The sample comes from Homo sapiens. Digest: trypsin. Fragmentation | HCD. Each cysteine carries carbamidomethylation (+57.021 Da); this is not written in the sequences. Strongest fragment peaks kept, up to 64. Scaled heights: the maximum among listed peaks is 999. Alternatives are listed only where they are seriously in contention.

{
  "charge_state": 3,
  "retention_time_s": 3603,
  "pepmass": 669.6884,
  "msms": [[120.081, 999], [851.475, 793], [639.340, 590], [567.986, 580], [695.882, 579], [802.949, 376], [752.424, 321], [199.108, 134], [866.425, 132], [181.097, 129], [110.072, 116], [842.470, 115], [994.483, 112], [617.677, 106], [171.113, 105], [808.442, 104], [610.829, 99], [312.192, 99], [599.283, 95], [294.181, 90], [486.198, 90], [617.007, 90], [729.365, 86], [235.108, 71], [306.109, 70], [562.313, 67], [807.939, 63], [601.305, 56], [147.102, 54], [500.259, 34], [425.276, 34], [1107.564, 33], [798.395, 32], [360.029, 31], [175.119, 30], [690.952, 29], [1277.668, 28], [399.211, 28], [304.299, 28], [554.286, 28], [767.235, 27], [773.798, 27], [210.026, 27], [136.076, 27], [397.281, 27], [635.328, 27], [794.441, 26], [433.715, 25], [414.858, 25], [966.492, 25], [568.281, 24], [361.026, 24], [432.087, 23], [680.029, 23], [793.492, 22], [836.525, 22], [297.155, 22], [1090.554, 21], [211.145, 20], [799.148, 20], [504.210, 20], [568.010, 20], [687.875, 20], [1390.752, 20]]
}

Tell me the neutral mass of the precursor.
By the relation M = (m/z − 1.00728) × 3, M is 2006.043 Da.

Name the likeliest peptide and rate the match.
(+43.01)-DFPTILGLLQHQTTHSR, high, 99%

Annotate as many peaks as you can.
y1+ at 175.119; y3+ at 399.211; y4+ at 500.259; y5+ at 601.305; y6+ at 729.365; y7+ at 866.425; y7++ at 433.715; y8+ at 994.483; y9+ at 1107.564; y9++ at 554.286; y10++ at 610.829; y11+ at 1277.668; y11++ at 639.340; y12+ at 1390.752; y12++ at 695.882; y13++ at 752.424; y14++ at 802.949; y15++ at 851.475; y15+++ at 567.986; y16+++ at 617.007; b2+ at 306.109; b4+ at 504.210; y14-NH3++ at 794.441; y15-H2O++ at 842.470; b4-H2O+ at 486.198; b5-H2O+ at 599.283; int. LG at 171.113; int. PT-H2O at 181.097; int. PT at 199.108; int. PTI-H2O at 294.181; int. PTI at 312.192; int. ILGL at 397.281; int. PTIL at 425.276; imm H at 110.072; imm F at 120.081